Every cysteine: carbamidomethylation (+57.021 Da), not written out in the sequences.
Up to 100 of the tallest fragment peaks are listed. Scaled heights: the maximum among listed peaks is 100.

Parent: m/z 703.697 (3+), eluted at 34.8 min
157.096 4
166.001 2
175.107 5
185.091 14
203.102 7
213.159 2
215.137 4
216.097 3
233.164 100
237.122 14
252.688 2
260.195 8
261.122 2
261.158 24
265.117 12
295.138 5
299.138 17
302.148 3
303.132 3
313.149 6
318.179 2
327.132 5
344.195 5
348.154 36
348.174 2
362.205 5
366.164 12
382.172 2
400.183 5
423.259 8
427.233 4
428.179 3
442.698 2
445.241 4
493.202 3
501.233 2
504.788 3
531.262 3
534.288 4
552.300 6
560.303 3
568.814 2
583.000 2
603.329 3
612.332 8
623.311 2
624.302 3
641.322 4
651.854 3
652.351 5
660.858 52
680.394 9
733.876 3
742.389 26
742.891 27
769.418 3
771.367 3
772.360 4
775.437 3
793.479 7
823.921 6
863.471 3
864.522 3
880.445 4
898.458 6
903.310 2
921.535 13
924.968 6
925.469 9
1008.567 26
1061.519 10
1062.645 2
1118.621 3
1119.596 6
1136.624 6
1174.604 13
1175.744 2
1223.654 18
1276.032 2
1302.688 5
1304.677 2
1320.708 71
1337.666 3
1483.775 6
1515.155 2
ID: FITTYYPSQSGALKEYLK [0.99]
Share of listed intensity explained: 86% | Bond coverage: 15 of 17 | Organism: Flavobacterium johnsoniae | Neutral mass: 2108.069 Da | Order taken from the database: F1-I2, L17-K18
Annotation: 233.164 (a2), 1320.708 (y12), 660.858 (y12^2), 348.154 (internal YPS), 742.891 (y13^2 isotope), 1008.567 (y9), 742.389 (y13^2), 261.158 (b2), 1223.654 (y11), 299.138 (internal YY-CO), 185.091 (internal PS), 237.122 (internal TY-CO), 921.535 (y8), 366.164 (internal TTY), 265.117 (internal TY), 680.394 (y5), 925.469 (y16^2 isotope), 612.332 (y11^2), 260.195 (y2), 423.259 (y3), 793.479 (y6), 203.102 (internal TT), 313.149 (internal PSQ), 1483.775 (y13), 924.968 (y16^2), 1136.624 (y10), 823.921 (y14^2), 1119.596 (y10-NH3), 552.300 (y4), 295.138 (internal PSQ-H2O), 362.205 (b3), 1302.688 (y12-H2O), 175.107 (internal TT-CO), 652.351 (y12-NH3^2), 327.132 (internal YY), 344.195 (b3-H2O), 400.183 (internal PSQS), 445.241 (b4-H2O), 534.288 (y4-H2O), 215.137 (internal IT), 157.096 (internal PS-CO), 603.329 (y11-H2O^2), 651.854 (y12-H2O^2), 560.303 (y10-NH3^2), 504.788 (y9^2), 771.367 (b6-H2O), 864.522 (y7), 216.097 (internal SQ), 428.179 (internal TYY), 1118.621 (y10-H2O), 733.876 (y13-NH3^2), 568.814 (y10^2), 261.122 (internal YP)

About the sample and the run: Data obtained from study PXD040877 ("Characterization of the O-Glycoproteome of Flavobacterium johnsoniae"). Sample origin: Flavobacterium johnsoniae UW101. Sample details: strain: UW101; material: soluble fraction; extract: SDS-PAGE gel bands, trypsin digest. The digesting enzyme was trypsin. Data were collected on Orbitrap Fusion Lumos.